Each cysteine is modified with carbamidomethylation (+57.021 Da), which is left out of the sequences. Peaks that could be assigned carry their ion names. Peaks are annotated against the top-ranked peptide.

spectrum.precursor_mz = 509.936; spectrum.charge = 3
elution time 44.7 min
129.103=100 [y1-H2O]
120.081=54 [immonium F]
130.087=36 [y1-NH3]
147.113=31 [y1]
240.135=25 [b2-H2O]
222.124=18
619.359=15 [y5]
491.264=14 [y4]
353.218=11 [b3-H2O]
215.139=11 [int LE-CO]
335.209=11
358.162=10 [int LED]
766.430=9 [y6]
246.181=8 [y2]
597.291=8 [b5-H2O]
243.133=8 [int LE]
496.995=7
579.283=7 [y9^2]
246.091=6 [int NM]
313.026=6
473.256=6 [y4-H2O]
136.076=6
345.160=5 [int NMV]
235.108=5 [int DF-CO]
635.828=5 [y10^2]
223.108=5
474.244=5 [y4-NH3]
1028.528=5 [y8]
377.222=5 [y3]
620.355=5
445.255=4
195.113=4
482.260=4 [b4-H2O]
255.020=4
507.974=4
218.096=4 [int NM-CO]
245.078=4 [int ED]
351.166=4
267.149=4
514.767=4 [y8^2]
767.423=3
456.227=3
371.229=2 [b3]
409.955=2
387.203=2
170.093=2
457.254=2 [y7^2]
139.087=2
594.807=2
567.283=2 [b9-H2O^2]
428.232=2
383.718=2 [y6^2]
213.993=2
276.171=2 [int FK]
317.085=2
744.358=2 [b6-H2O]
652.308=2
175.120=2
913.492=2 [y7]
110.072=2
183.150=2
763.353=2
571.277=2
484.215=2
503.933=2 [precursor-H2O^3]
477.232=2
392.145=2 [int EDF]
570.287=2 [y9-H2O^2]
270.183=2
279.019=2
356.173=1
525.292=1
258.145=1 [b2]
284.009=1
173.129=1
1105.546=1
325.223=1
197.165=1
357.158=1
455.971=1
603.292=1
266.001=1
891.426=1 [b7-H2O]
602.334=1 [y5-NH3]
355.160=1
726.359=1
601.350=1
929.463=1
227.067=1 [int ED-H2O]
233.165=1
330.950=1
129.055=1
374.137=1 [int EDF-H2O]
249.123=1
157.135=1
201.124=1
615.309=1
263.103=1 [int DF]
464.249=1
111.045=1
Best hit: EKLEDFFKNMVK
Match confidence: almost certain, 99%
Modifications: none; Chemical formula: C70H110N16O20S; Calculated mass: 1526.7803 Da; Bonds covered: 10 of 11; Source protein: Sorting nexin-6 (SNX6, Q9UNH7); Position in protein: 182-193; Protein's organism: Homo sapiens; Residues whose order the peaks leave open: E1-K2

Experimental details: Source species: Homo sapiens. Proteolysis was carried out with trypsin. Spectra were acquired by HCD fragmentation.